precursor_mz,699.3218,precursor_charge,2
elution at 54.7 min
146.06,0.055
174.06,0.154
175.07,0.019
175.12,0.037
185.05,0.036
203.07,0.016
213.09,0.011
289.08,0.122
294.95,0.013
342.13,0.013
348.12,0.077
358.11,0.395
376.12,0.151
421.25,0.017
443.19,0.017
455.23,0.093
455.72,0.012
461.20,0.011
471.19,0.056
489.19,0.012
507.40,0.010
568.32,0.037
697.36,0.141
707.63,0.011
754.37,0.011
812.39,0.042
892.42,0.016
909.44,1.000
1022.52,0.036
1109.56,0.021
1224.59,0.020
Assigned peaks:
| m/z | ion |
|---|---|
| 146.06 | a1 |
| 174.06 | b1 |
| 175.07 | int(DS-CO) |
| 175.12 | y1 |
| 185.05 | int(DS-H2O) |
| 203.07 | int(DS) |
| 213.09 | int(PD) |
| 289.08 | b2 |
| 342.13 | int(PDE) |
| 348.12 | a3 |
| 358.11 | b3-H2O |
| 376.12 | b3 |
| 421.25 | y3 |
| 455.23 | y7++ |
| 461.20 | a4 |
| 471.19 | b4-H2O |
| 489.19 | b4 |
| 568.32 | y4 |
| 697.36 | y5 |
| 812.39 | y6 |
| 909.44 | y7 |
| 1022.52 | y8 |
| 1109.56 | y9 |
| 1224.59 | y10 |
Peptide call: [Acetyl]-MDSLPDEFFVR
ID confidence: secure, 99%
PTMs: acetylation on the N-terminus
Chemical formula: C63H92N14O20S
Theoretical neutral mass: 1396.6333 Da
Share of listed intensity explained: 97%
Taxon: Homo sapiens
Order taken from the database: F9-V10

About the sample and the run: The specimen is from Homo sapiens. Protease used: trypsin. MS/MS fragmentation: HCD.